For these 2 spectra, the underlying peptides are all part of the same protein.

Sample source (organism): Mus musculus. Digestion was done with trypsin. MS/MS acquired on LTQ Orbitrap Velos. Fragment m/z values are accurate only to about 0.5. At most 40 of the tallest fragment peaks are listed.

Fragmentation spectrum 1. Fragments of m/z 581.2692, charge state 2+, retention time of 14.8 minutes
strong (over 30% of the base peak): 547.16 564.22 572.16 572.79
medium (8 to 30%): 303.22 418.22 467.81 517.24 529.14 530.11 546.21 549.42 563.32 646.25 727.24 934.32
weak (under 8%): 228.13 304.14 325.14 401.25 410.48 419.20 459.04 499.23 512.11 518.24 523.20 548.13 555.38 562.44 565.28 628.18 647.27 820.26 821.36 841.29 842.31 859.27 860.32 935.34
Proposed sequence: QVNC(+71.04)EVDQR
Posterior probability: 99%
Identified fragments: 228.13 (b2), 303.22 (y2), 325.14 (b3-NH3), 418.22 (y3), 419.20 (y3 iso1), 467.81 (y7++), 517.24 (y4), 518.24 (y4 iso1), 572.16 (precursor-H2O++), 646.25 (y5), 647.27 (y5 iso1), 727.24 (b6-NH3), 820.26 (y6), 821.36 (y6 iso1), 841.29 (b7-H2O), 859.27 (b7), 860.32 (b7 iso1), 934.32 (y7), 935.34 (y7 iso1)

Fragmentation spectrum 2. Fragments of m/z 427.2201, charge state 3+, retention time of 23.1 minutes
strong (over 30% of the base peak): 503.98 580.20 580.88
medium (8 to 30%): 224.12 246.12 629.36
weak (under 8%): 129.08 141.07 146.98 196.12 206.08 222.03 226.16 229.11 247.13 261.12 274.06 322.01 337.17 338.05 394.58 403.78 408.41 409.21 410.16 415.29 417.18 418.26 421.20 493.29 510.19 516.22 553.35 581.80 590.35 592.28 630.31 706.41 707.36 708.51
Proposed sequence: C(+71.04)VFALREENK
Posterior probability: 99%
Identified fragments: 246.12 (a2), 261.12 (y2), 274.06 (b2), 503.98 (y8++), 553.35 (y9++)

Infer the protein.
Acetyl-CoA carboxylase 1 (Acaca, Q5SWU9).